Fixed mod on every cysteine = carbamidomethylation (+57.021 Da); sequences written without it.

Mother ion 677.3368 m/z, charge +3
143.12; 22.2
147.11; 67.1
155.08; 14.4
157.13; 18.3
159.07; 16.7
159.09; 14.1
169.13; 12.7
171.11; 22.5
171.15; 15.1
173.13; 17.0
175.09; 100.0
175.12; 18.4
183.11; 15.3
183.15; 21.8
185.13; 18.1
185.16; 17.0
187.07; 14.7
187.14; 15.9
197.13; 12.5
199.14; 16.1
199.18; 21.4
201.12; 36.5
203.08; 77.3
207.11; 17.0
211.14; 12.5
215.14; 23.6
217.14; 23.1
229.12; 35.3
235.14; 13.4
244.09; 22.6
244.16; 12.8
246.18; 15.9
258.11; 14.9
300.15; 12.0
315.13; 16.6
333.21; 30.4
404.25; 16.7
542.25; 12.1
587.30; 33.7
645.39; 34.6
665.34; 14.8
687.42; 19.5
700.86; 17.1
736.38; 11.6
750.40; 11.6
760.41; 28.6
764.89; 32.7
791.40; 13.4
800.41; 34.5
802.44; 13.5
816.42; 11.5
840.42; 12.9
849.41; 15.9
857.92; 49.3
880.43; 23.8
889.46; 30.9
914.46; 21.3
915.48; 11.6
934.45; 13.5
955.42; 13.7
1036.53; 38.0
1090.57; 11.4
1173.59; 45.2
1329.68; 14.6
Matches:
  AMIDAGAAGVHFEDQLASVK | 99%
Calculated monoisotopic mass: 2028.9939 Da | Share of listed intensity explained: 63% | Precursor neutral mass: 2028.989 Da
Explained peaks: 147.11: y1 | 157.13: int LA-CO | 159.07: int AS | 175.09: a2 | 185.13: int LA | 187.07: int DA | 201.12: int ID-CO | 203.08: b2 | 229.12: int ID | 244.09: int DQ | 246.18: y2 | 300.15: int IDA | 315.13: int DAGA | 333.21: y3 | 404.25: y4 | 587.30: y10++ | 645.39: y6 | 665.34: y12++ | 700.86: y13++ | 736.38: y14++ | 760.41: y7 | 764.89: y15++ | 791.40: y16-H2O++ | 800.41: y16++ | 857.92: y17++ | 889.46: y8 | 914.46: y18++ | 1036.53: y9 | 1173.59: y10 | 1329.68: y12

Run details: Enzyme used for proteolysis: trypsin. Acquisition: HCD on Q Exactive Plus.